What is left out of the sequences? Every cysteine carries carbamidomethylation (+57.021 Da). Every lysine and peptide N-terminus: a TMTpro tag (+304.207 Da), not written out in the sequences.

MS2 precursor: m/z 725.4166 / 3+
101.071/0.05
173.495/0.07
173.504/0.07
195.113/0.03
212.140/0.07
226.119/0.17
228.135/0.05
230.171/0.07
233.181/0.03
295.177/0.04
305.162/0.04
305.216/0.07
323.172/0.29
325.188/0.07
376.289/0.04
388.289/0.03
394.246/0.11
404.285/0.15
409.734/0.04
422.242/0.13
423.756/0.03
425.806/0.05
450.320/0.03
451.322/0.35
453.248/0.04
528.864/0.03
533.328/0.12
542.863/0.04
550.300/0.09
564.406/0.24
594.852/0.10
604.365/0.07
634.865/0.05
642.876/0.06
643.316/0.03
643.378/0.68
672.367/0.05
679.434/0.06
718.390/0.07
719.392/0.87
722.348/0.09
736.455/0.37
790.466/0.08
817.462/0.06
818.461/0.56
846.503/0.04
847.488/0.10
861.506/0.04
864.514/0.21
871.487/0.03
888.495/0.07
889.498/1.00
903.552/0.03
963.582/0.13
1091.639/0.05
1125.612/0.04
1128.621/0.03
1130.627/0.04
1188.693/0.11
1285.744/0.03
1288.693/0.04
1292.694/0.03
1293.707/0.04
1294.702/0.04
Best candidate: VEADVAPPQVQGDLK
Confidence in the match: 0.99
Next best: -
Modifications: only the fixed ones | Theoretical neutral mass: 2173.2240 Da | Mass error: +1.8 ppm | Intensity explained: 83% | Cleavages seen: 14 of 14 | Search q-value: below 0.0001 | Neutral mass: 2173.228 Da
Interpreted peaks:
y1 451.322
y2 564.406
y3 679.434
y4 736.455
y5 864.514
y6 963.582
y7 1091.639
y8 1188.693
y8^2 594.852
y9 1285.744
y9^2 643.378
b1 404.285
b2 533.328
b3 604.365
b4 719.392
b5 818.461
b6 889.498
y5-H2O 846.503
y5-NH3 847.488
y5-H2O^2 423.756
y9-NH3^2 634.865
b6-H2O 871.487
b10-NH3 1293.707
a1 376.289
a5 790.466
a6 861.506
int. PP 195.113
int. PQ 226.119
int. QV 228.135
int. PPQ 323.172
int. PQV 325.188
int. PPQV 422.242
int. PQVQ 453.248
int. PPQVQ 550.300
imm. Q 101.071
tag ion 305.216
b10-NH3 iso1 1294.702

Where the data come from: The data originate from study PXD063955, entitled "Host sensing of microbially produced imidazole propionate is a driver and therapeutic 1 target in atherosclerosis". Sampled organism(s): Mus musculus. The proteins had been digested by trypsin. MS/MS on Orbitrap Fusion, fragmentation by HCD.